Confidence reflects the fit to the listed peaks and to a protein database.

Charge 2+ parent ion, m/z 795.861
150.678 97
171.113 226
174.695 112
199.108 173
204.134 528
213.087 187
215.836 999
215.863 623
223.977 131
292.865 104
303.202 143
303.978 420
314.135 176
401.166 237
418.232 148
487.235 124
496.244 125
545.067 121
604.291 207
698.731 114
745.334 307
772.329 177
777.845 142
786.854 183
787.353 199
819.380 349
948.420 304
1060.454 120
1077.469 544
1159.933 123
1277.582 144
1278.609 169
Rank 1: TPDSLEESQGEDVGK
Reliability: 99%
Calculated monoisotopic mass: 1589.7057 Da
Share of listed intensity explained: 58%
Bond coverage: 11 of 14
Observed mass: 1589.707 Da
What each peak is:
- a2, 171.11
- b2, 199.11
- y2, 204.13
- internal-PD, 213.09
- y3, 303.20
- b3, 314.14
- b4, 401.17
- y4, 418.23
- b5-H2O, 496.24
- y6, 604.29
- y14++, 745.33
- b7, 772.33
- p-H2O++, 786.85
- p-NH3++, 787.35
- y8, 819.38
- y9, 948.42
- y10-NH3, 1060.45
- y10, 1077.47
- y12, 1277.58

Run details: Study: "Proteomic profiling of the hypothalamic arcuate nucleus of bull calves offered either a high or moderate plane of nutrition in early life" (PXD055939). This one is from Bos taurus. Recorded for this sample: material: hypothalamic arcuate nucleus. Digestion protease: trypsin. MS instrument: Q Exactive HF | fragmentation: HCD.